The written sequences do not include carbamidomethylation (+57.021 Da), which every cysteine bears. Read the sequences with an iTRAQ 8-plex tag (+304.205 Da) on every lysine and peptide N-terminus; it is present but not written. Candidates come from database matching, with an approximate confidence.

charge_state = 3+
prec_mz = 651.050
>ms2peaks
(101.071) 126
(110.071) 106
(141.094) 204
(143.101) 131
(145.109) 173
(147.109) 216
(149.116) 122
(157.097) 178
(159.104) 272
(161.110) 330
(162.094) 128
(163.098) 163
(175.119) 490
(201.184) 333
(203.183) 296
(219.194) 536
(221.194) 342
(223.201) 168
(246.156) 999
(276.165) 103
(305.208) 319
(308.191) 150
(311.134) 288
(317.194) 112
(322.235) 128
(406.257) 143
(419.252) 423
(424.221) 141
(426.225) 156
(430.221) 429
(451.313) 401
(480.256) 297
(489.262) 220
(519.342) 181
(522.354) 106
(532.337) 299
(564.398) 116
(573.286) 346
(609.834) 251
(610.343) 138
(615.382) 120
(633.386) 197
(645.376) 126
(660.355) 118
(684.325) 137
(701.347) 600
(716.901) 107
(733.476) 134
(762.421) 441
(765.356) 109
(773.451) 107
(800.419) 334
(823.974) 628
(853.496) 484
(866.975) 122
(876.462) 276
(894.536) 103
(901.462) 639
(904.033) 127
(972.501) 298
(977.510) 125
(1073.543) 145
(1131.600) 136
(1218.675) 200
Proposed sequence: TLLTPEKAQDAR
Est. probability: 0.99
Could also be: none found
Modifications: only the fixed ones
Chemical formula: C71[13C]14H147N23[15N]2O26
Calculated mass: 1950.1359 Da
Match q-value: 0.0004
From protein: Myosin D (C6JVY6)
Residues: 428-439
Taxon: Phaeodactylum tricornutum
Labelled peaks:
| m/z | ion |
|---|---|
| 246.16 | y2 |
| 175.12 | y1 |
| 853.50 | b10++ |
| 609.83 | y8++ |
| 1218.68 | y8 |
| 633.39 | int(EKA) |
| 519.34 | b2 |
| 406.26 | b1 |
| 733.48 | b4 |
| 645.38 | prec-NH3+++ |
| 101.07 | imm. Q |
| 660.36 | y9++ |
| 716.90 | y10++ |
| 773.45 | y11++ |

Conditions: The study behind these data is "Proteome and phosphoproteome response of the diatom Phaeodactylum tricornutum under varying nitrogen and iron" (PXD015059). The sample was prepared from Phaeodactylum tricornutum. Conditions of this sample: material: cells. Enzyme used for proteolysis: trypsin. The mass spectrometer used for acquisition was LTQ Orbitrap Velos.